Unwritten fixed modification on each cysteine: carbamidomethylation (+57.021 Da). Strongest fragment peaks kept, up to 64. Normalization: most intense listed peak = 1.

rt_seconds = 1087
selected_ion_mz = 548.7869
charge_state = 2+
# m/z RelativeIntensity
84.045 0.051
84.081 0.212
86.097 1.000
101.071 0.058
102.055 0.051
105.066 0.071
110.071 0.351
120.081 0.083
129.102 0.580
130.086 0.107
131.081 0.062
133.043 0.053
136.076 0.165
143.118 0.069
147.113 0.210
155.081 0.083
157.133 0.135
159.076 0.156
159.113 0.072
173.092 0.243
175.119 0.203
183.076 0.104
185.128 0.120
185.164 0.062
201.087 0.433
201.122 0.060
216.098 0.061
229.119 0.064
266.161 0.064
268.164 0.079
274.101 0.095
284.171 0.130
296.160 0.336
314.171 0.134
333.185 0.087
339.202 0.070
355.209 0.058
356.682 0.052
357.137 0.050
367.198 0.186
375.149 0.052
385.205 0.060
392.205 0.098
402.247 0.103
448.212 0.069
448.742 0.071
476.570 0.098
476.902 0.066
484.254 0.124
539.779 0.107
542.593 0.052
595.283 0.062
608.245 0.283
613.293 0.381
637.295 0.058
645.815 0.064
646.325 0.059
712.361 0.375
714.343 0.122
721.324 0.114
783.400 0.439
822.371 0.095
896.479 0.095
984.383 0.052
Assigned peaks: 147.113: y1 +K | 284.171: y2 +H | 355.209: y3 +A | 484.254: y4 +E | 613.293: y5 +E | 712.361: y6 +V | 356.682: y6(2+) | 783.400: y7 +A | 392.205: y7(2+) | 896.479: y8 +L | 448.742: y8(2+) | 201.087: b2 +EA | 314.171: b3 +L | 385.205: b4 +A | 129.102: y1-H2O | 130.086: y1-NH3 | 266.161: y2-H2O | 595.283: y5-H2O | 183.076: b2-H2O | 296.160: b3-H2O | 367.198: b4-H2O | 102.055: a1 | 173.092: a2 | 539.779: precursor-H2O(2+) | 157.133: int AL-CO | 185.128: int AL | 201.122: int VE-CO | 229.119: int VE | 84.045: Imm-E-H2O | 84.081: Imm-K-NH3 | 86.097: Imm-L/I | 110.071: Imm-H
Call: EALAVEEAHK 99%
Modifications: none
Calculated mass: 1095.5560 Da
Error: +2.9 ppm
Explained intensity: 69%
Bond coverage: 8 of 9
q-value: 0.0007
Stretches of unproven order: E1-A2

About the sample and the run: Digested with trypsin.